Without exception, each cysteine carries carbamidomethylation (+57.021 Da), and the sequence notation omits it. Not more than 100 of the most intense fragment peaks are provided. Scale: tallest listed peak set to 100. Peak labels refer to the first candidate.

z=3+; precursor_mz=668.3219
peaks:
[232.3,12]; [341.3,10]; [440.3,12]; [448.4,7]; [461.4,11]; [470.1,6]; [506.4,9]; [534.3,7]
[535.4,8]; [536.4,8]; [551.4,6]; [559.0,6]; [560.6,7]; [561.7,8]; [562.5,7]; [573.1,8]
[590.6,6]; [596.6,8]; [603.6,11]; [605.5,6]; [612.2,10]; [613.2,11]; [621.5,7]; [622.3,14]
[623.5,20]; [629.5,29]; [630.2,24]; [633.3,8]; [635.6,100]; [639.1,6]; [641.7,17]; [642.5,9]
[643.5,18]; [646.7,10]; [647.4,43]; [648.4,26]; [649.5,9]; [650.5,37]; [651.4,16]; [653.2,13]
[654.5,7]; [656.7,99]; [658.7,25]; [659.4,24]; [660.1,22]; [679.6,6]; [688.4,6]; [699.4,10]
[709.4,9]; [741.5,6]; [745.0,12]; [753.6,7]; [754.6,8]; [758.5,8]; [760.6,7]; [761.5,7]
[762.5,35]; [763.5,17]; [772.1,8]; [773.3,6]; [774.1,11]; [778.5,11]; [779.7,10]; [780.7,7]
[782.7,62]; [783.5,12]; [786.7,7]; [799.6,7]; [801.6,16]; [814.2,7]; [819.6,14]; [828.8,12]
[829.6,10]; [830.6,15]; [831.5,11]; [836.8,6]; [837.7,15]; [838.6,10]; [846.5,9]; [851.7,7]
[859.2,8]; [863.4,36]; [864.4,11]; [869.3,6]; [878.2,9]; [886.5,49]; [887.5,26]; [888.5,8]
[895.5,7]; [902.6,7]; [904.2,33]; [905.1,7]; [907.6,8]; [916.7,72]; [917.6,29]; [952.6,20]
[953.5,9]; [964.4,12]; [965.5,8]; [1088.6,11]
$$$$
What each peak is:
| m/z | ion |
|---|---|
| 232.3 | y2 |
| 440.3 | b4 |
| 461.4 | y4 |
| 621.5 | b11^2 |
| 635.6 | y16^3 |
| 647.4 | y5 |
| 650.5 | b6 |
| 651.4 | b6 13C |
| 760.6 | b7-18 |
| 761.5 | b7-17 |
| 762.5 | y6 |
| 763.5 | y6 13C |
| 772.1 | b13^2 |
| 778.5 | b7 |
| 782.7 | y13^2 |
| 846.5 | y14^2 or y7-17 |
| 863.4 | y7 |
| 864.4 | y7 13C |
| 886.5 | b15^2 |
| 904.2 | y15^2 |
| 952.6 | y16^2 |
| 964.4 | y8 |
| 965.5 | y8 13C |
Peptide: VPDQPIKNFTTDWNDGR [fairly high, 90%]
Mods: none | Chemical formula: C88H131N25O29 | Precursor mass error: -5.3 ppm | Share of listed intensity explained: 36% | Cleavages seen: 11 of 16 | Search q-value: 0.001 | Measured neutral mass: 2001.944 Da

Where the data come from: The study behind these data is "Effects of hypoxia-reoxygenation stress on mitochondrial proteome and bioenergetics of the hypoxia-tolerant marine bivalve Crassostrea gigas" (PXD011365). Sampled organism(s): Magallana gigas. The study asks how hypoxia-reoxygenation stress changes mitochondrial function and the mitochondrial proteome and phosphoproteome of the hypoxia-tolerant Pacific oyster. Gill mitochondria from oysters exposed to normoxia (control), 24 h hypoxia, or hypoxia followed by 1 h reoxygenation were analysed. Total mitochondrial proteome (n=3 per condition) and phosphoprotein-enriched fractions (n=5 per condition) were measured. Recorded for this sample: material: gill mitochondria; extract: phosphoprotein-enriched mitochondrial proteins. Protease used: trypsin. Fragment tolerance: 0.5 m/z.